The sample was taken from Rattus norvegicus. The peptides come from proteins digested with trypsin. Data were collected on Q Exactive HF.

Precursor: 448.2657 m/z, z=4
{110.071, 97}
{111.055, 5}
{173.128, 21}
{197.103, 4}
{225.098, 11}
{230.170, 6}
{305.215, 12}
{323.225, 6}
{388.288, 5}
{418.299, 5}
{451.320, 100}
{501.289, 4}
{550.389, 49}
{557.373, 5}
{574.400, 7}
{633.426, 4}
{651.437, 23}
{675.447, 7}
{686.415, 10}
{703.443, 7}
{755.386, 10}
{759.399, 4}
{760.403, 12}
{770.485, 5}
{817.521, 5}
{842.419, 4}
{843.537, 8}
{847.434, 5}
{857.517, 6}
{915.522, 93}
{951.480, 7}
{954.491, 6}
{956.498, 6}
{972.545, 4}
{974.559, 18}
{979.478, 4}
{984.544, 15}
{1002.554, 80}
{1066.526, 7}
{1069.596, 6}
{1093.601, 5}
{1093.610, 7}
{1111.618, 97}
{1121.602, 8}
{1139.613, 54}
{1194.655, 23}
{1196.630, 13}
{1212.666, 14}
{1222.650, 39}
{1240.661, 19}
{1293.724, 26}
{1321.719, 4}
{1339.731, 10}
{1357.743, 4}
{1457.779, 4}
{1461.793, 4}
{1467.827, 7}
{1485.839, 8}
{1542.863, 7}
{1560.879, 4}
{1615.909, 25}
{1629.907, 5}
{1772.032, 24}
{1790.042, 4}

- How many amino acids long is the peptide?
  10 residues.

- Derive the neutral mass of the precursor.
  Multiplying (m/z − 1.00728) by 4 gives a neutral mass of 1789.034 Da.

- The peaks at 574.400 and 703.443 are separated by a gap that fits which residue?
  The two peaks differ by 129.043; this matches glutamate (E), residue mass 129.043.

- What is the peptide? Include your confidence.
  [TMTpro]-LREPDSHTVK[TMTpro]
Reliability: 0.99

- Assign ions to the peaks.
  110.07 Imm-H, 197.10 SH-CO internal, 225.10 SH internal, 305.22 intact tag, 418.30 b1, 451.32 y1, 550.39 y2, 557.37 b2-NH3, 574.40 b2, 633.43 y3-H2O, 651.44 y3, 675.45 a3, 686.42 b3-NH3, 703.44 b3, 770.49 y4-H2O, 857.52 y5-H2O, 915.52 b5, 972.55 y6-H2O, 974.56 a6, 984.54 b6-H2O, 1002.55 b6, 1069.60 y7-H2O, 1111.62 a7, 1121.60 b7-H2O, 1139.61 b7, 1212.67 a8, 1222.65 b8-H2O, 1240.66 b8, 1321.72 b9-H2O, 1339.73 b9, 1790.04 prec

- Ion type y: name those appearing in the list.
  y1, y2 and y3.

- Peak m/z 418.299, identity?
  That peak, m/z 418.299, is b1: the first residue (L), charge 1+.